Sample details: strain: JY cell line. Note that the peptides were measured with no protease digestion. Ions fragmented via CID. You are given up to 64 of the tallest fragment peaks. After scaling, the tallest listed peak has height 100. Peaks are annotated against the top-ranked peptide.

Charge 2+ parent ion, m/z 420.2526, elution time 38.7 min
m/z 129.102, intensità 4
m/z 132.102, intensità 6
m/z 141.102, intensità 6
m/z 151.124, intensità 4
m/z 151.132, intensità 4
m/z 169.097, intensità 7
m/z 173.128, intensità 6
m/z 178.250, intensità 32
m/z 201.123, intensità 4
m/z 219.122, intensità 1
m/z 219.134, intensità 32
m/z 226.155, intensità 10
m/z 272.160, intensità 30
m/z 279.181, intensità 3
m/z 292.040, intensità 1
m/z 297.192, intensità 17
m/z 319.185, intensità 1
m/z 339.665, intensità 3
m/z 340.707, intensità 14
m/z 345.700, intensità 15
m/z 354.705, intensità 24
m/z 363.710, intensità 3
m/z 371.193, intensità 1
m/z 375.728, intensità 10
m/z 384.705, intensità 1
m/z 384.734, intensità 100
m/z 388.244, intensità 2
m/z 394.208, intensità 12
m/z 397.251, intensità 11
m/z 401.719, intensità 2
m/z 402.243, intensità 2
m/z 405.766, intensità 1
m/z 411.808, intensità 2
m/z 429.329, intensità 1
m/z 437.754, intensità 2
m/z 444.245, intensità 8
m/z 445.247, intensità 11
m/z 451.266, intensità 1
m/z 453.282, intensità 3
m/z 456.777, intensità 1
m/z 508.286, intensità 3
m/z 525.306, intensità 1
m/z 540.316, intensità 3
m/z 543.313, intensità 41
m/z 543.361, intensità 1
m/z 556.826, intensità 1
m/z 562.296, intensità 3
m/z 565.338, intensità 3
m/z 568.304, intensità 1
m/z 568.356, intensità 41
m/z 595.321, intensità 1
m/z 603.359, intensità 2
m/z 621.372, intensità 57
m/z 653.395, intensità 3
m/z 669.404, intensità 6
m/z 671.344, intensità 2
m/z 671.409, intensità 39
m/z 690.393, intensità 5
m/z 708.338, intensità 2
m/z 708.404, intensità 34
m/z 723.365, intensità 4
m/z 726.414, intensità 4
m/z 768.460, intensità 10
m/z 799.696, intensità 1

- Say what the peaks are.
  {"y(1)": 132.102, "a(2)": 141.102, "b(2)": 169.097, "y(2)-H2O": 201.123, "y(2)": 219.134, "PK internal": 226.155, "b(3)-H2O": 279.181, "b(3)": 297.192, "b(8)-H2O²⁺": 345.700, "b(8)²⁺": 354.705, "y(8)-H2O²⁺": 375.728, "y(8)²⁺": 384.734, "b(5)": 451.266, "b(6)": 508.286, "y(6)-H2O": 525.306, "y(6)": 543.313, "b(7)-H2O": 603.359, "b(7)": 621.372, "y(7)-H2O": 653.395, "y(7)": 671.409, "b(8)-H2O": 690.393, "b(8)": 708.404, "y(8)": 768.460}

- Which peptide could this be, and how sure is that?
  #1 APKPGGLSL, probability 0.99

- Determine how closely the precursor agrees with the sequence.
  The calculated m/z is 420.2529, so the error is -0.7 ppm.

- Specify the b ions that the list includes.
  b2, b3, b5, b6, b7 and b8.